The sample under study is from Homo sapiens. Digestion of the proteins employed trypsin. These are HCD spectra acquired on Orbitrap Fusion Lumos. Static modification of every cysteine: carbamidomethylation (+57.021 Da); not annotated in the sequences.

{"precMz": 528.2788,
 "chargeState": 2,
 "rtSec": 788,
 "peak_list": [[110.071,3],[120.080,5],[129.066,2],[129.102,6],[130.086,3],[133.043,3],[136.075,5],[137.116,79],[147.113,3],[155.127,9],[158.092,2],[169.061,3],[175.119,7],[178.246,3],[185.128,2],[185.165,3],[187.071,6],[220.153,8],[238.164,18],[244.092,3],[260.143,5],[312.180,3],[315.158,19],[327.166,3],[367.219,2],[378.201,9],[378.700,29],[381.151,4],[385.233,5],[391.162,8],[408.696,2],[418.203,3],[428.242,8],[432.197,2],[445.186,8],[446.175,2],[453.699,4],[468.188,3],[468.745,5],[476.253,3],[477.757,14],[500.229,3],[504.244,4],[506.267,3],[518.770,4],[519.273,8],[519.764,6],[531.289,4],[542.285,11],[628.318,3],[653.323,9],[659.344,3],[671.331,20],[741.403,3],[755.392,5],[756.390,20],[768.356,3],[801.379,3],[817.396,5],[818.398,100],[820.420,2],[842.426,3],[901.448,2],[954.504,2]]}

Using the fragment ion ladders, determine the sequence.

The uncharged mass of the precursor at m/z 528.2788 (2+) is 1054.543 Da.

Start at 19.018 (water plus a proton) and follow the y series from the C-terminus:
y1 155.127: +136.109 = K(+8.01)
y2 315.158: +160.031 = C(+57.02)
y3 428.242: +113.084 = L/I
y4 542.285: +114.043 = N
y5 671.331: +129.046 = E
y6 818.398: +147.067 = F
y7 954.504: +136.106 = K(+8.01)
Delta (MH+ - last y): 101.05 = T

Beginning at a proton (1.007), read the b ions from the N-terminus:
b ion 238.164: +237.157 = a gap (residues unknown)
b ion 385.233: +147.069 = F
b ion 628.318: +243.085 = a gap (could be D + Q, or E + N, or G + W, in either order)
b ion 741.403: +113.085 = L/I
MH+ - H2O - last b ion: 296.14 = a gap (residues unknown)

Peptide: TK[Label:13C(6)15N(2)]FENLCK[Label:13C(6)15N(2)] | calculated mass: 1054.545 Da. The masses do not tell L from I, so that choice is not read from the ladders.

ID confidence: high
Marked peaks: y1 (155.127), y2 (315.158), y3 (428.242), y4 (542.285), y5 (671.331), y6 (818.398), y7 (954.504), y7 2+ (477.757), b2 (238.164), b3 (385.233), b5 (628.318), b6 (741.403), y1-H2O (137.116), y5-H2O (653.323), y5-H2O 2+ (327.166), b2-H2O (220.153), b3-H2O (367.219), prec-H2O 2+ (519.273), prec-NH3 2+ (519.764), internal EN (244.092), internal FEN (391.162), internal FENL (504.244), immonium F (120.080), immonium C(cam) (133.043)